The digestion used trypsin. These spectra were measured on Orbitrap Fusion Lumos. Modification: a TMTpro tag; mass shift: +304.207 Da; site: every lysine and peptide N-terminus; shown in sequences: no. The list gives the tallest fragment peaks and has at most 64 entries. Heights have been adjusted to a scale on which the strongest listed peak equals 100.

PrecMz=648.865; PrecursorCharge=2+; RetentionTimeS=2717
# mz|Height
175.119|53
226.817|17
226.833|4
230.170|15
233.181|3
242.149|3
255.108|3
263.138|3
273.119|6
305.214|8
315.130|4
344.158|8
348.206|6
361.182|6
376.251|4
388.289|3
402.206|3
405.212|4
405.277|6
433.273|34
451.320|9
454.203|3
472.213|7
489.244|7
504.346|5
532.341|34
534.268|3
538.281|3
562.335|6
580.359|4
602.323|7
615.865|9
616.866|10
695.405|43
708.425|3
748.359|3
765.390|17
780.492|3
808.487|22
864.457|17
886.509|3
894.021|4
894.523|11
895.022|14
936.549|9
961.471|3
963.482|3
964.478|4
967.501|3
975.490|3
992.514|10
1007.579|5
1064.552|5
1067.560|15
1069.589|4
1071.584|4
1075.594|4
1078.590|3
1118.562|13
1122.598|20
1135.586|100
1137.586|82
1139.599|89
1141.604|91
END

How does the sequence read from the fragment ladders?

Precursor: m/z 648.865; charge: 2+; neutral mass: 1295.715 Da.

y series, read from the C-terminus, starting from water plus a proton (19.018):
y1 175.119: +156.101 = R
y? 361.182: +186.063 = a gap that could be W, or A + D, or E + G
y? 489.244: +128.062 = Q
y? 602.323: +113.079 = L/I
y? 765.390: +163.067 = Y
y? 864.457: +99.067 = V
Final y -> MH+: 432.27 = Q with the terminal +304.21

The b ions, taken from the N-terminus, build up from a proton (1.007):
b1 433.273: +432.266 = Q with the terminal +304.21
b2 532.341: +99.068 = V
b3 695.405: +163.064 = Y
b4 808.487: +113.082 = L/I
b5 936.549: +128.062 = Q
b6 1007.579: +71.030 = A
The gap from the last b ion to the whole peptide (MH+, less water) is 271.13, which corresponds to a gap that could be D + R

b 1007.579 plus y 175.119 differs from the neutral mass plus two protons by 115.03 = D

The sequence assigned to this spectrum is QVYIQADR, and its computed mass is 1295.716 Da. Note that the steps do not separate L from I.

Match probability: 99%
Peak annotations: y1 at 175.12 | b3 at 695.41 | b1 at 433.27 | b2 at 532.34 | b4 at 808.49 | y7 at 864.46 | y6 at 765.39 | b5 at 936.55 | whole tag at 305.21 | y3-NH3 at 344.16 | y4-NH3 at 472.21 | y5 at 602.32 | y4 at 489.24 | a1 at 405.28 | y3 at 361.18 | y2-NH3 at 273.12 | a2 at 504.35 | b6 at 1007.58 | internal-YIQ at 405.21 | internal-QAD at 315.13 | a4 at 780.49 | y6-NH3 at 748.36